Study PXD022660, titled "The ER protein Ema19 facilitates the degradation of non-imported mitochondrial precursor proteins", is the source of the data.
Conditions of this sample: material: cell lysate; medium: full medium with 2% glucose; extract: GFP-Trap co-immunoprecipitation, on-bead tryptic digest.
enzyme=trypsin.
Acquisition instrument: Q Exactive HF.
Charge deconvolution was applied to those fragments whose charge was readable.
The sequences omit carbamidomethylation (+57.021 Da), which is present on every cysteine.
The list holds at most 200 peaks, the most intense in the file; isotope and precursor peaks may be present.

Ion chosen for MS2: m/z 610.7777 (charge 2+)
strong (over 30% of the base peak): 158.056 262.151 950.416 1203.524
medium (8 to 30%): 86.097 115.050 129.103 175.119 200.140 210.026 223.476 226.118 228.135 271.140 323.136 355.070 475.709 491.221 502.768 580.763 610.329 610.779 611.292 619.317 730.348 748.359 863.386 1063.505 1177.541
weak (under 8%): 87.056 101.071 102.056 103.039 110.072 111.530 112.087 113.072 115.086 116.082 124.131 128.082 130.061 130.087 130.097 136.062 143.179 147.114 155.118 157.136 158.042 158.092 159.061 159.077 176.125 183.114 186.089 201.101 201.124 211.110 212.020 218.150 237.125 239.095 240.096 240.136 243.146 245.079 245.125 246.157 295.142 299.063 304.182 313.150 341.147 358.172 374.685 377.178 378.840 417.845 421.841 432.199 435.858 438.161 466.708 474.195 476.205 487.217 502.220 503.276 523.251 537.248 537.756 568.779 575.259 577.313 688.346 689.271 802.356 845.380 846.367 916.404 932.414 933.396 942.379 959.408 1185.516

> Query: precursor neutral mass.
1219.541 Da, the result of (m/z minus 1.00728) times 2.

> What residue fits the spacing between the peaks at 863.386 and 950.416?
gap=87.030; residue=serine (S); residue mass=87.032

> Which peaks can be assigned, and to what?
175.119 (y1 +R) | 262.151 (y2 +S) | 377.178 (y3 +D) | 491.221 (y4 +N) | 619.317 (y5 +K) | 748.359 (y6 +E) | 374.685 (y6++) | 863.386 (y7 +D) | 432.199 (y7++) | 950.416 (y8 +S) | 475.709 (y8++) | 1063.505 (y9 +L) | 158.056 (b1 +[Carbamyl]-N) | 271.140 (b2 +L) | 358.172 (b3 +S) | 959.408 (b8) | 158.092 (y1-NH3) | 245.125 (y2-NH3) | 474.195 (y4-NH3) | 845.380 (y7-H2O) | 846.367 (y7-NH3) | 932.414 (y8-H2O) | 933.396 (y8-NH3) | 466.708 (y8-H2O++) | 523.251 (y9-H2O++) | 341.147 (b3-NH3) | 942.379 (b8-NH3) | 130.061 (a1) | 243.146 (a2) | 610.779 (prec++) | 183.114 (internal-LS-H2O) | 201.124 (internal-LS) | 245.079 (internal-DE) | 487.217 (internal-DEKN) | 86.097 (imm(L/I)) | 87.056 (imm(N)) | 102.056 (imm(E)) | 112.087 (imm(R-NH3)) | 159.061 (b1 M+1) | 176.125 (y1 M+1)

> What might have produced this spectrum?
[Carbamyl]-NLSDEKNDSR
Probability: 90%